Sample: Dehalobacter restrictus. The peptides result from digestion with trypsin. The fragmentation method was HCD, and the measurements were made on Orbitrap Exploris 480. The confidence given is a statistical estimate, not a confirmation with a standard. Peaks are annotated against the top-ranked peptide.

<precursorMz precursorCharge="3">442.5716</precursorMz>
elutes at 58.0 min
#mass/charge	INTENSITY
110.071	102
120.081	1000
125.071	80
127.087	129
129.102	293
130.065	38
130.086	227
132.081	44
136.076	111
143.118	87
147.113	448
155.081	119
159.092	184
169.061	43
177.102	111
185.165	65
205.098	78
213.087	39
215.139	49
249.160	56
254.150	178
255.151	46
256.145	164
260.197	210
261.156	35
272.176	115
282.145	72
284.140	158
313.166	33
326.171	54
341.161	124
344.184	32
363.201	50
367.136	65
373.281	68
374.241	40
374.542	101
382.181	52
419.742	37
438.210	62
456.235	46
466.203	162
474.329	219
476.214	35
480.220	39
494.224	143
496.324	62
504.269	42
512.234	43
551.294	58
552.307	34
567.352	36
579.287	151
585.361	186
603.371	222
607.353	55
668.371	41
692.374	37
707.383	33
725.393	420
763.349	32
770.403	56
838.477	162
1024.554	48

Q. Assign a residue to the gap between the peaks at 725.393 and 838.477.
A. Observed 113.084, residue mass 113.084, matched to leucine or isoleucine (L/I).

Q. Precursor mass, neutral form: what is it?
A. Neutral mass = 3 × (m/z − 1.00728) = 1324.693 Da.

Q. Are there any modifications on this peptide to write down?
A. Modifications to report: none.

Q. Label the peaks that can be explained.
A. y1+ at 147.113, y2+ at 260.197, y4+ at 496.324, y6+ at 668.371, y7+ at 725.393, y7++ at 363.201, y8+ at 838.477, y8++ at 419.742, y9+ at 1024.554, y10+++ at 374.542, b2+ at 205.098, y1-H2O+ at 129.102, y1-NH3+ at 130.086, y7-H2O+ at 707.383, y9-NH3++ at 504.269, y10-H2O++ at 552.307, b3-H2O+ at 284.140, a2+ at 177.102, int(GP-CO) at 127.087, int(GP) at 155.081, int(GPW) at 341.161, int(GGDH) at 367.136, immonium H at 110.071, immonium F at 120.081, immonium W at 159.092

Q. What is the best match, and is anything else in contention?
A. FGPWIGGDHVIK (0.99)